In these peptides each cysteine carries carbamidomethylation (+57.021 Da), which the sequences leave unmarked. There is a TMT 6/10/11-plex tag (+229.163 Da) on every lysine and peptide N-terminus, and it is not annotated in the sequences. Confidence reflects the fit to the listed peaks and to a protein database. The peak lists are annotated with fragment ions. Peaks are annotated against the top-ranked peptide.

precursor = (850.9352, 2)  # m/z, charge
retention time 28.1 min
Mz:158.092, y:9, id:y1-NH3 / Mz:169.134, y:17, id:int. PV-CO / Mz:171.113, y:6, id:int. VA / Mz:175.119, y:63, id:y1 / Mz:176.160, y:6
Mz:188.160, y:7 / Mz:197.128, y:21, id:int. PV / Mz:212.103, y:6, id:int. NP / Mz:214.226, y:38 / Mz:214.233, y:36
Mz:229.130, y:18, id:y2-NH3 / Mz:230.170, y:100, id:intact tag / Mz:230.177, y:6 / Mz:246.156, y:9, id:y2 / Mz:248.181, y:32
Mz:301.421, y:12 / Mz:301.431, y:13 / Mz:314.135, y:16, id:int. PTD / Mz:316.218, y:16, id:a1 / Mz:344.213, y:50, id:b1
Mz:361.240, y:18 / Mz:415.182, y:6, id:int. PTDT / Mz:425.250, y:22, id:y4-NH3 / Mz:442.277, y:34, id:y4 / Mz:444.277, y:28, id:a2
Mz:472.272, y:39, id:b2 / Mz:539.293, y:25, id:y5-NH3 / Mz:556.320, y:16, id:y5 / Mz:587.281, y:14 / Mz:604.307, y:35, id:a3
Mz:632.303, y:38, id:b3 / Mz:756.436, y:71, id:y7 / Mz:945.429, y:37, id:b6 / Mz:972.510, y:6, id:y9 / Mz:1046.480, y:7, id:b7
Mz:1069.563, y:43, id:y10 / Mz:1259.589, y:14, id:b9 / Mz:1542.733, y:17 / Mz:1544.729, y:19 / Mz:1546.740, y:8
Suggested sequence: NQCPTDTVNPVAR (0.99)
Molecular formula: C67[13C]4H118N21[15N]O24S | Theoretical neutral mass: 1699.8515 Da | Matched intensity: 77% | Bonds covered: 10 of 12 | Protein's organism: Mus musculus | Measured neutral mass: 1699.856 Da | Residues the ladder does not order: T5-D6, P10-V11

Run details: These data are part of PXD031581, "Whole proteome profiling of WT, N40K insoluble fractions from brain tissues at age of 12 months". The sample was prepared from Mus musculus. Sample details: run type: fraction series; material: hippocampus; time: 12 months of age; extract: RIPA-insoluble fraction (8 M urea, 2% SDS); tmt mix: wild type and N40K transgenic; fraction: 25. The enzyme used for digestion was trypsin. Recorded with HCD fragmentation (instrument: Q Exactive HF).